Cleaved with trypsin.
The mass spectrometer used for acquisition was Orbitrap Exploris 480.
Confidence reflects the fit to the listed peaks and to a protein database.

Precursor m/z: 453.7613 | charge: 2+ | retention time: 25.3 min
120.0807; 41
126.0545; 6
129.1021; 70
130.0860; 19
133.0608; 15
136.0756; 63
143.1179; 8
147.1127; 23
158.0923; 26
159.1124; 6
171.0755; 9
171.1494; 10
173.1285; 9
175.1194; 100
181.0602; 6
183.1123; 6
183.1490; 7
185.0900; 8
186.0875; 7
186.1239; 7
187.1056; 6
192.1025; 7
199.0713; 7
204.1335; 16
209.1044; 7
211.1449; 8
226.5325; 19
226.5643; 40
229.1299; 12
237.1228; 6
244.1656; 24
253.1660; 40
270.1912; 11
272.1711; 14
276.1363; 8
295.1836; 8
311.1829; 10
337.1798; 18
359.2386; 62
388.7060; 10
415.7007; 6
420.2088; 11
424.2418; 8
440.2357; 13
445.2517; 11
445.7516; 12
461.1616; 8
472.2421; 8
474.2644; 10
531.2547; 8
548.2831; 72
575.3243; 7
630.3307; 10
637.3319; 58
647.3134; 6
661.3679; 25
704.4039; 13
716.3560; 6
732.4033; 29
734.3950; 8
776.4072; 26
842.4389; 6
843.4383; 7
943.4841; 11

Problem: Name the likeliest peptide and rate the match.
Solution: LRYDIAR
P(correct): 99%

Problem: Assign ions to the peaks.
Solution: y1 at 175.12, b4 at 548.28, imm Y at 136.08, y3 at 359.24, y5 at 637.33, b2-17 at 253.17, b6 at 732.40, y1-17 at 158.09, y6-17 at 776.41, b5 at 661.37, a6 at 704.40, y2-17 at 229.13, precursor-17(2+) M+1 at 445.75, precursor-17(2+) at 445.25, b2 at 270.19, y4 at 474.26, y6-17(2+) at 388.71, b4-17 at 531.25

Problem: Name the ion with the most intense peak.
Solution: The ion observed at m/z 175.1194 is y1. It represents the last residue (R), charge 1+.

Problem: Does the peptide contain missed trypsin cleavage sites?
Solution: The count is 1, after R2.

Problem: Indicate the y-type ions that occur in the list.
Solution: y1, y3, y4 and y5.